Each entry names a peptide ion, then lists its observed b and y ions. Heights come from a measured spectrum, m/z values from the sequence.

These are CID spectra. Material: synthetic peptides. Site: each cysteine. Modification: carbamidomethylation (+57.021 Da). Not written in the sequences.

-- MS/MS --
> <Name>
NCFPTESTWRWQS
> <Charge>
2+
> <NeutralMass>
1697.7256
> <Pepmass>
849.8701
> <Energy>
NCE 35
Ion m/z	Abund	assignment
275.081	105	b2
420.188	69	y3
422.149	345	b3
432.212	18	y6^2
519.202	37	b4
540.249	20	y8^2
576.289	288	y4
620.250	29	b5
639.299	75	y10^2
640.280	67	b10^2
712.833	270	y11^2
733.320	188	b11^2
749.292	175	b6
762.368	249	y5
792.849	280	y12^2
797.349	876	b12^2
836.324	58	b7
863.416	119	y6
937.372	29	b8
950.448	242	y7
1079.490	121	y8
1123.451	82	b9
1180.538	62	y9
1277.591	1000	y10
1279.552	332	b10
1424.659	211	y11
1465.632	113	b11
1593.690	2	b12

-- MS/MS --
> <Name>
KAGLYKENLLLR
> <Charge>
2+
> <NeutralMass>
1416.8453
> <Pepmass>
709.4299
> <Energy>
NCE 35
Ion m/z	Abund	assignment
200.139	2	b2
257.161	12	b3
288.203	42	y2
331.205	9	b6^2
370.245	92	b4
379.232	7	y6^2
395.727	6	b7^2
401.287	65	y3
443.279	52	y7^2
452.748	14	b8^2
509.290	15	b9^2
514.371	66	y4
524.811	107	y8^2
533.308	125	b5
581.353	52	y9^2
609.864	608	y10^2
622.374	25	b11^2
628.414	288	y5
645.382	1000	y11^2
661.403	142	b6
757.457	501	y6
790.446	53	b7
885.552	617	y7
904.489	30	b8
1017.573	51	b9
1048.615	653	y8
1130.657	70	b10
1161.699	77	y9
1218.720	160	y10
1243.741	147	b11
1289.758	128	y11

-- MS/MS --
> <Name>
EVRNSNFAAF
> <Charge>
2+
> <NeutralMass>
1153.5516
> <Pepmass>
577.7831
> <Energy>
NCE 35
Ion m/z	Abund	assignment
166.086	56	y1
229.118	10	b2
237.123	183	y2
308.160	47	y3
385.219	29	b3
424.206	30	b7^2
455.229	68	y4
459.725	211	b8^2
495.244	1000	b9^2
499.262	16	b4
513.262	14	y9^2
569.272	168	y5
586.294	10	b5
656.304	4	y6
700.337	75	b6
770.347	16	y7
847.406	123	b7
918.443	359	b8
926.448	27	y8
989.480	208	b9
1025.516	5	y9

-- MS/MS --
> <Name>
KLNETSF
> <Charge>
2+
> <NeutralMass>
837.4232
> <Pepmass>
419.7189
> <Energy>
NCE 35
Ion m/z	Abund	assignment
166.086	481	y1
242.186	58	b2
243.140	8	b4^2
253.118	212	y2
293.663	2	b5^2
337.179	23	b6^2
354.166	176	y3
356.229	78	b3
483.209	76	y4
485.272	253	b4
586.320	292	b5
597.251	83	y5
673.352	1000	b6
710.336	9	y6

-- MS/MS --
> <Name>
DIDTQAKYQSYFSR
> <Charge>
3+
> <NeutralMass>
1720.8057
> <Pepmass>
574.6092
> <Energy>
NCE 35
Ion m/z	Abund	assignment
175.119	7	y1
205.113	1	y3^2
229.118	173	b2
262.151	21	y2
286.645	14	y4^2
330.161	20	y5^2
344.145	64	b3
386.695	14	b7^2
409.219	159	y3
445.193	97	b4
468.227	35	b8^2
475.722	70	y7^2
532.256	127	b9^2
539.769	75	y8^2
572.283	1	y4
575.772	1	b10^2
639.317	115	y10^2
644.289	72	b6
657.304	59	b11^2
659.315	269	y5
689.841	152	y11^2
730.838	30	b12^2
747.355	1000	y12^2
772.384	44	b7
774.354	13	b13^2
787.373	46	y6
935.447	43	b8
950.437	59	y7
1063.505	11	b9
1078.532	1	y8
1149.569	1	y9
1150.537	7	b10
1313.601	1	b11

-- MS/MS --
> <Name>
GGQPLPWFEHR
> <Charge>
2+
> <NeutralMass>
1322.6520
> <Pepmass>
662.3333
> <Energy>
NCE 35
Ion m/z	Abund	assignment
243.109	25	b3
312.178	74	y2
340.162	34	b4
387.688	1	y5^2
436.214	279	y6^2
441.220	50	y3
453.246	186	b5
492.756	6	y7^2
541.283	853	y8^2
550.298	12	b6
588.289	78	y4
605.312	25	y9^2
736.378	31	b7
774.368	33	y5
871.421	1000	y6
883.446	35	b8
984.505	47	y7
1012.489	35	b9
1081.558	391	y8
1149.548	71	b10

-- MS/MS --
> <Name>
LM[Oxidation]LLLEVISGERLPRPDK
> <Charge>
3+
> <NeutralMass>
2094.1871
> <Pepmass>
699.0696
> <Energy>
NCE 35
Ion m/z	Abund	assignment
258.150	2	y4^2
261.127	67	b2
262.140	10	y2
359.193	4	y3
363.219	2	y6^2
374.211	99	b3
441.269	10	y7^2
487.295	45	b4
505.791	5	y8^2
515.294	12	y4
534.301	28	y9^2
577.817	42	y10^2
600.379	34	b5
612.346	78	y5
634.359	57	y11^2
683.894	52	y12^2
685.889	28	b12^2
725.430	66	y6
729.422	11	b6
742.431	13	b13^2
748.415	191	y13^2
804.957	354	y14^2
828.490	16	b7
861.499	340	y15^2
881.532	17	y7
918.041	1000	y16^2
941.574	14	b8
975.048	19	b17^2
991.559	67	y17^2
1010.574	6	y8
1028.606	8	b9
1067.596	2	y9
1085.627	5	b10
1154.628	4	y10
1214.670	2	b11
1267.712	1	y11

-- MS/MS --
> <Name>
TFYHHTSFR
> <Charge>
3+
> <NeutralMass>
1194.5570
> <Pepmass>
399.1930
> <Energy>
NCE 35
Ion m/z	Abund	assignment
175.119	6	y1
205.113	2	y3^2
249.123	144	b2
255.637	11	y4^2
275.126	4	b4^2
322.187	10	y2
324.167	35	y5^2
343.656	19	b5^2
392.696	56	y6^2
394.180	5	b6^2
409.219	20	y3
412.187	5	b3
474.228	1000	y7^2
510.267	38	y4
511.230	12	b8^2
547.762	102	y8^2
549.246	17	b4
647.326	87	y5
686.305	6	b5
784.385	1	y6

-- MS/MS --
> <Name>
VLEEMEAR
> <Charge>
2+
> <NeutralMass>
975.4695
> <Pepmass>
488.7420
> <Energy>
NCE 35
Ion m/z	Abund	assignment
175.119	13	y1
213.160	265	b2
246.156	76	y2
253.623	4	y4^2
318.145	1	y5^2
342.202	65	b3
375.199	86	y3
382.666	38	y6^2
439.208	56	y7^2
471.245	69	b4
506.239	115	y4
602.285	38	b5
635.282	230	y5
731.328	34	b6
764.324	1000	y6
802.365	13	b7
877.408	50	y7

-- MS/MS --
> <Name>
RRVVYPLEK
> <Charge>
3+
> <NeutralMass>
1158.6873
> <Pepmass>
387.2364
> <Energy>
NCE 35
Ion m/z	Abund	assignment
138.581	1	y2^2
147.113	66	y1
157.108	8	b2^2
195.123	3	y3^2
206.643	3	b3^2
243.650	8	y4^2
256.177	8	b4^2
276.155	15	y2
313.210	3	b2
325.181	3	y5^2
337.708	62	b5^2
386.235	1	b6^2
389.239	1	y3
412.278	2	b3
424.250	1	y7^2
442.777	343	b7^2
486.292	27	y4
502.300	2	y8^2
507.298	1000	b8^2
511.346	4	b4
649.356	5	y5
674.410	6	b5
748.424	2	y6
771.462	1	b6
847.492	1	y7
884.547	1	b7
1013.589	1	b8

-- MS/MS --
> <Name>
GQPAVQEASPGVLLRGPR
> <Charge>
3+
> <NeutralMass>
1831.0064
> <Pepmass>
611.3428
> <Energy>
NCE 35
Ion m/z	Abund	assignment
175.119	1	y1
186.087	21	b2
243.151	1	y4^2
272.172	1	y2
283.140	1	b3
329.193	1	y3
354.177	5	b4
356.235	1	y6^2
434.280	1	y8^2
453.246	23	b5
482.806	5	y9^2
485.294	2	y4
526.322	18	y10^2
561.841	25	y11^2
581.304	9	b6
598.378	4	y5
626.362	28	y12^2
690.391	105	y13^2
710.347	7	b7
711.462	4	y6
739.926	40	y14^2
775.444	22	y15^2
780.928	5	b16^2
781.384	6	b8
810.531	6	y7
823.970	1000	y16^2
829.455	2	b17^2
867.552	3	y8
964.605	1	y9
965.469	1	b10
1022.490	1	b11
1051.637	1	y10
1121.559	1	b12
1122.674	1	y11
1234.643	1	b13

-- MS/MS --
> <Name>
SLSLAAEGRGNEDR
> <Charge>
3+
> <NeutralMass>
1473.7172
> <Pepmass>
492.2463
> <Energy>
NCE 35
Ion m/z	Abund	assignment
175.119	5	y1
201.123	144	b2
210.098	1	y3^2
267.119	1	y4^2
288.155	30	b3
290.146	13	y2
295.630	1	y5^2
373.681	12	y6^2
401.239	24	b4
402.191	81	y7^2
443.243	20	b9^2
466.713	59	y8^2
471.754	6	b10^2
472.277	45	b5
502.231	142	y9^2
528.775	7	b11^2
533.231	2	y4
537.750	314	y10^2
543.314	13	b6
590.253	14	y5
593.297	5	b12^2
594.292	141	y11^2
637.808	1000	y12^2
672.356	12	b7
694.350	3	y13^2
729.378	1	b8
746.354	1	y6
803.375	1	y7
885.479	1	b9
1056.543	1	b11

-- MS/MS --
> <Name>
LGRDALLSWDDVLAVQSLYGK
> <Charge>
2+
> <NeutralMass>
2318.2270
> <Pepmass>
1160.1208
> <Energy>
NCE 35
Ion m/z	Abund	assignment
327.214	1	b3
367.198	97	y3
442.241	104	b4
480.282	54	y4
513.278	40	b5
539.319	13	y10^2
564.296	21	b10^2
567.314	144	y5
596.832	8	y11^2
621.809	17	b11^2
626.362	104	b6
654.346	7	y12^2
671.344	29	b12^2
695.372	181	y6
727.886	22	b13^2
739.446	181	b7
747.385	24	y13^2
763.404	50	b14^2
790.901	44	y14^2
794.441	177	y7
826.478	109	b8
847.443	48	y15^2
865.478	245	y8
920.484	39	b17^2
939.504	115	y17^2
977.026	31	b18^2
978.562	177	y9
1012.557	116	b9
1058.557	41	b19^2
1075.068	58	y19^2
1077.630	464	y10
1087.068	104	b20^2
1103.579	69	y20^2
1127.584	1000	b10
1192.657	366	y11
1242.611	678	b11
1307.684	83	y12
1341.680	223	b12
1454.764	411	b13
1493.763	93	y13
1525.801	312	b14
1580.796	176	y14
1624.869	424	b15
1693.880	66	y15
1752.928	168	b16
1806.964	20	y16
1839.960	39	b17
1878.001	75	y17
1953.044	135	b18
1993.028	12	y18